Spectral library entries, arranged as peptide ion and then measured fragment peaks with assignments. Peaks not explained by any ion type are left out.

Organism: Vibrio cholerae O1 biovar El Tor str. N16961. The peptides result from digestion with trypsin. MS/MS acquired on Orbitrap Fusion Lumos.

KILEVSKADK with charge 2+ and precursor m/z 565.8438
102.055, 13.5 <immonium E>
129.103, 100.0 <y1-H2O>
130.086, 16.2 <y1-NH3>
147.113, 27.7 <y1>
242.185, 10.5 <b2>
461.272, 10.1 <y4>
776.412, 39.3 <y7>
889.502, 82.9 <y8>
1002.588, 22.7 <y9>
How sure: 99%